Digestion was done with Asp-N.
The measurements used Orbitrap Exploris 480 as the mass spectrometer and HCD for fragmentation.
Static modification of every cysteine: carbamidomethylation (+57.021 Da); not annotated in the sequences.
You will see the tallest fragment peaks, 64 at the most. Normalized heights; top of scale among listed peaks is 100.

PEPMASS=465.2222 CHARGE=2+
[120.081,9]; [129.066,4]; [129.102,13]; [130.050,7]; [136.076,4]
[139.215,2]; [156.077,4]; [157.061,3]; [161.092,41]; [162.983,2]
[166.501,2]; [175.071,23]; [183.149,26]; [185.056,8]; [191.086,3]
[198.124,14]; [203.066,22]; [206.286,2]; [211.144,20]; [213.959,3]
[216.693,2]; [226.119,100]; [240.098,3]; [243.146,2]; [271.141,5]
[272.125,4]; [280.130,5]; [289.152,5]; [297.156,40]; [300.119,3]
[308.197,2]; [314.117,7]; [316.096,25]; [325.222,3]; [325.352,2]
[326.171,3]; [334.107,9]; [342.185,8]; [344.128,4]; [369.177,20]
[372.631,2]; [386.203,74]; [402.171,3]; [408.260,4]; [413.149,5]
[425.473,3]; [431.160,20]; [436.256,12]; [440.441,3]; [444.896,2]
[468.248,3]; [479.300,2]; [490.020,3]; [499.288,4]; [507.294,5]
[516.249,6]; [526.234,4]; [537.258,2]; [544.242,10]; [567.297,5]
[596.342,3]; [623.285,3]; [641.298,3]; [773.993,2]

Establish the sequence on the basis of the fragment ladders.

The neutral mass of the precursor (m/z 465.2222, 2+) is 928.430 Da.

y ions, from the C-terminus, starting at water plus a proton (19.018):
y2 161.092: +142.074 = a mass that would fit A + A
y3 289.152: +128.060 = Q
y4 386.203: +97.051 = P
y5 499.288: +113.085 = L/I
y6 596.342: +97.054 = P
Interval from the last y ion to the full peptide (MH+): 333.10 = tentatively M(+15.99) + W, order unknown

From a start of one proton (1.007), the b ions read from the N-terminal end:
b2 203.066: +202.059 = tentatively A + M, or D + S, order unknown
b3 334.107: +131.041 = M
b4 431.160: +97.053 = P
b5 544.242: +113.082 = L/I
b6 641.298: +97.056 = P
Beyond the last b ion, up to the whole peptide (MH+, less water): 270.13 = tentatively N + R, order unknown

The steps fix <gap 202.059>MPLPQ<gap 142.074>, where a mass stands for residues that they leave open. Read L as L or I.

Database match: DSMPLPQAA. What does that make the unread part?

- DS: calculated 202.059, observed 202.059
- AA: calculated 142.074, observed 142.074
Whole peptide: calculated 928.432 Da, measured 928.430.

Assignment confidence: confident
Peak annotations:
m/z 161.09: y2
m/z 175.07: a2
m/z 183.15: internal PL-CO
m/z 185.06: b2-H2O
m/z 198.12: internal PQ-CO
m/z 203.07: b2
m/z 211.14: internal PL
m/z 226.12: internal PQ
m/z 271.14: y3-H2O
m/z 272.13: y3-NH3
m/z 289.15: y3
m/z 297.16: internal PQA
m/z 308.20: internal PLP
m/z 316.10: b3-H2O
m/z 334.11: b3
m/z 342.19: internal MPL
m/z 369.18: y4-NH3
m/z 386.20: y4
m/z 413.15: b4-H2O
m/z 431.16: b4
m/z 436.26: internal PLPQ
m/z 499.29: y5
m/z 507.29: internal PLPQA
m/z 516.25: a5
m/z 526.23: b5-H2O
m/z 544.24: b5
m/z 596.34: y6
m/z 623.29: b6-H2O
m/z 641.30: b6